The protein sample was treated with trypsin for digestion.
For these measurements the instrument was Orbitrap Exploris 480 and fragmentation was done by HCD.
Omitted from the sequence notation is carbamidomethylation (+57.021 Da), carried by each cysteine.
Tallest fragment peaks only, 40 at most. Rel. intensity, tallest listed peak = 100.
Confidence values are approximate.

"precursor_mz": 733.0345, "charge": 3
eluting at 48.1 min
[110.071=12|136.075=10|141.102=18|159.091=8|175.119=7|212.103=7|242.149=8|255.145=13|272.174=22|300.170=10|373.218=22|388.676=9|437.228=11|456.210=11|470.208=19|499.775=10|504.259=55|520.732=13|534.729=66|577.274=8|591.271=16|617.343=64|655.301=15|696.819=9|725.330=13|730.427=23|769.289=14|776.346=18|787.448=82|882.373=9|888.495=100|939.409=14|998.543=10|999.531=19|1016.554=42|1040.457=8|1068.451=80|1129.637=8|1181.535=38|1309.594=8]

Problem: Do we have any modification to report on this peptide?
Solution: Negative.

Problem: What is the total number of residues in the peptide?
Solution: It contains 18 residues.

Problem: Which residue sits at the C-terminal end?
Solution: The residue is arginine (R).

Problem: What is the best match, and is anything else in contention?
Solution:
  LWHSHDYEIQTGLLMTPR - 99%

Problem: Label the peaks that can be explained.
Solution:
  888.495 y8
  787.448 y7
  1068.451 b8
  534.729 b8++
  617.343 y5
  504.259 y4
  1016.554 y9
  1181.535 b9
  730.427 y6
  272.174 y2
  373.218 y3
  999.531 y9-NH3
  470.208 b7++
  776.346 b6
  591.271 b9++
  655.301 b10++
  939.409 b7
  255.145 y2-NH3
  725.330 b12-H2O++
  110.071 Imm-H
  437.228 b3
  136.075 Imm-Y
  499.775 y9-H2O++
  300.170 b2
  998.543 y9-H2O
  388.676 b6++
  696.819 b11-H2O++
  1309.594 b10
  1129.637 y10
  242.149 int. IQ
  1040.457 a8
  159.091 Imm-W
  175.119 y1

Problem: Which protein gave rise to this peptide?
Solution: BnaCnng34690D protein (BnaCnng34690D, A0A078J7H4, Brassica napus), residues 116 to 133 (not unique: other genes encoding it, 1).